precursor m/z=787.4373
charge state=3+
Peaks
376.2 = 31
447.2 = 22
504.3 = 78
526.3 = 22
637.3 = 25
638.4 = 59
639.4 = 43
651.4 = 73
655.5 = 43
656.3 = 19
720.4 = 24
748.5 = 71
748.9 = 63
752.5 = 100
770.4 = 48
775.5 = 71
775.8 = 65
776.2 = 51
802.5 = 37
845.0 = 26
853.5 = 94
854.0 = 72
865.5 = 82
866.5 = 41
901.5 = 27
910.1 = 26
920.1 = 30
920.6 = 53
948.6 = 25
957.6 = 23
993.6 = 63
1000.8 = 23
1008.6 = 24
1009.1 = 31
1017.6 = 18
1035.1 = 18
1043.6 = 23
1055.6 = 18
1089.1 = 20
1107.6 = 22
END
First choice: AIAANTIFPAIVQNAITFGATQK
P(correct): 0.99
Mods: none
Chemical formula: C108H174N28O31
Calculated mass: 2359.2900 Da
Explained intensity: 57%
Backbone bonds with an ion: 12 of 22
Stretches of unproven order: A1-A4, N5-T6, P9-A15
Explained peaks:
| m/z | ion |
|---|---|
| 376.2 | y3 |
| 447.2 | y4 |
| 504.3 | y5 |
| 637.3 | b7-H2O |
| 638.4 | b7-NH3 |
| 651.4 | y6 |
| 655.5 | b7 |
| 656.3 | b7 iso1 |
| 748.5 | b15(2+) |
| 752.5 | y7 |
| 802.5 | b8 |
| 853.5 | y16(2+) |
| 865.5 | y8 |
| 866.5 | y8 iso1 |
| 910.1 | y17(2+) |
| 920.1 | b18-H2O(2+) |
| 948.6 | b19-H2O(2+) |
| 957.6 | b19(2+) |
| 1008.6 | y19-H2O(2+) |
| 1017.6 | y19(2+) |
| 1043.6 | b21(2+) |
| 1107.6 | b22(2+) |

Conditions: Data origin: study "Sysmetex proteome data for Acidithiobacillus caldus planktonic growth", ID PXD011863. The sample was prepared from Acidithiobacillus caldus. Recorded for this sample: material: planktonic cells. The proteins underwent trypsin digestion. Data were collected on LTQ Orbitrap Elite. Fragment tolerance: 0.5 m/z.